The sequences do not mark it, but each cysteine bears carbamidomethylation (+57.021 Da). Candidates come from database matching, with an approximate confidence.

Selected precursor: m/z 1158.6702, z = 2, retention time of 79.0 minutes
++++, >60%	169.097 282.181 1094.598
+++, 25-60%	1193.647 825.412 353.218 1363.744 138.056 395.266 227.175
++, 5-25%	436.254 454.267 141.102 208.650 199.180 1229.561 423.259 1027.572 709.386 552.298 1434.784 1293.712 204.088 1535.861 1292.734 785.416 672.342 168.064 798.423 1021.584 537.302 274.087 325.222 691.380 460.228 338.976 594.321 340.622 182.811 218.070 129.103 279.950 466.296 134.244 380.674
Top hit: IIPAIATTTAAVVGLVCLELYK
Probability correct: 0.99
Modifications: only the fixed ones
Precursor mass error: +3.6 ppm
Matched intensity: 54%
Bonds covered: 11 of 21
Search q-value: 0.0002
Protein match: Ubiquitin-like modifier-activating enzyme 1 (UBA1, P22314)
Position in protein: 890-911
Identified fragments: 129.103 y1-H2O, 199.180 a2, 227.175 b2, 282.181 internal-IPA, 353.218 internal-PAIA, 395.266 b4, 423.259 y3, 454.267 internal-PAIAT, 552.298 y4, 709.386 y13-NH3++, 825.412 y6, 1094.598 y9, 1193.647 y10, 1292.734 y11, 1363.744 y12, 1434.784 y13, 1535.861 y14

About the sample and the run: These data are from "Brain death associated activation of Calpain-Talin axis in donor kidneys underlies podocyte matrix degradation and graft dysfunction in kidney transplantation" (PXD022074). Sample organism: Homo sapiens. Digestion of the proteins employed trypsin. Tandem mass spectra were obtained on Q Exactive HF.